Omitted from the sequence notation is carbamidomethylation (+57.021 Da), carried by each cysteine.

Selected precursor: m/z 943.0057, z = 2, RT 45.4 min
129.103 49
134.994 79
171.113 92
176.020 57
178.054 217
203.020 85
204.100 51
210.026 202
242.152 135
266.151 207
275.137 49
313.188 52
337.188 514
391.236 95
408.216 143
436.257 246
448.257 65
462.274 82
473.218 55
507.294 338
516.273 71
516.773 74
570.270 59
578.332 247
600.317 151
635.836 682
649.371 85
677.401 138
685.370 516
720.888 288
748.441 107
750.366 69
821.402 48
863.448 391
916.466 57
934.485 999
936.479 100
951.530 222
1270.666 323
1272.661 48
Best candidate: LAACGPPPVAPPAAVAAVAGGA
How sure: 0.90
Theoretical neutral mass: 1883.9928 Da | Precursor error: +2.2 ppm | Intensity explained: 52% | Bond coverage: 7 of 21 | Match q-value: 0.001 | Protein match: Insulin-like growth factor-binding protein 2 (IGFBP2, P18065) | Neutral mass: 1883.997 Da | Residues whose order the peaks leave open: L1-G5, P7-V9, P11-A14, V15-V18, G20-A22
Peak assignments: 204.100 y3; 242.152 internal AAV; 266.151 internal APP; 275.137 y4; 313.188 internal AAVA; 337.188 internal APPA; 391.236 internal PPPV; 436.257 internal PPAAV; 462.274 internal PPPVA; 473.218 b5; 507.294 internal PPAAVA; 570.270 b6; 863.448 b9; 916.466 b10-18; 934.485 b10; 951.530 y12; 1270.666 b14

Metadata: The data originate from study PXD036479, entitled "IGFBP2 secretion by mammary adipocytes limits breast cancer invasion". The sample under study is from Homo sapiens. Recorded for this sample: material: conditioned medium; extract: GFP-trap immunoprecipitation after DTBP cross-linking. Proteolysis: trypsin. Acquired on Q Exactive HF with HCD.